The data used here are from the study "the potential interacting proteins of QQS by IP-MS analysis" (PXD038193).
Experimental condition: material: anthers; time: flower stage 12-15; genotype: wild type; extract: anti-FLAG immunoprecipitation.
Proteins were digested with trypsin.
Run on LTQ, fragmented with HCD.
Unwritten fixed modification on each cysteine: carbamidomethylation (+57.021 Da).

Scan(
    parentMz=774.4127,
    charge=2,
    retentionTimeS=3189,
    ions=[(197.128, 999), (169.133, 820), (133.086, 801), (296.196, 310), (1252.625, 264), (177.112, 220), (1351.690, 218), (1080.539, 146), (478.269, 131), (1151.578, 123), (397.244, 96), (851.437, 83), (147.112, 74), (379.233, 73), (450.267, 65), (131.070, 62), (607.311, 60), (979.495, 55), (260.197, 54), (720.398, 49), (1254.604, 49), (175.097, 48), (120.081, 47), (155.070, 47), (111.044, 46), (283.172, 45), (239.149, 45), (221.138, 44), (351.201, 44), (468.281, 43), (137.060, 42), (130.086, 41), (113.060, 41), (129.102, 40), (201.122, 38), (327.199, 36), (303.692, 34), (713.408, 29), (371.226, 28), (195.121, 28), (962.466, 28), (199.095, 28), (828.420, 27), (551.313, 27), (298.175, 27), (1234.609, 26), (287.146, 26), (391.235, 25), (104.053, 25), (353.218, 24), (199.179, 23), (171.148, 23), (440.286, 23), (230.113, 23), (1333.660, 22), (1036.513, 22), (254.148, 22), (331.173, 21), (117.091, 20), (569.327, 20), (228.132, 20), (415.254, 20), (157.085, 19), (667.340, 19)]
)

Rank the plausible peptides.
1. PVVTATQMLESMIK (firm)

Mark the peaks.
104.053 [imm(M)], 129.102 [y1-18], 130.086 [y1-17], 147.112 [y1], 169.133 [a2], 197.128 [b2], 201.122 [int. VT], 230.113 [int. TQ], 260.197 [y2], 296.196 [b3], 371.226 [int. VVTA], 379.233 [b4-18], 391.235 [y3], 397.244 [b4], 440.286 [a5], 450.267 [b5-18], 468.281 [b5], 478.269 [y4], 551.313 [b6-18], 569.327 [b6], 607.311 [y5], 667.340 [y12-18^2+], 720.398 [y6], 828.420 [b8], 851.437 [y7], 962.466 [y8-17], 979.495 [y8], 1080.539 [y9], 1151.578 [y10], 1234.609 [y11-18], 1252.625 [y11], 1351.690 [y12]

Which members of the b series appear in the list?
b2, b3, b4, b5, b6 and b8.

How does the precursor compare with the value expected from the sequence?
Theory gives m/z 774.4122; the error is then +0.6 ppm.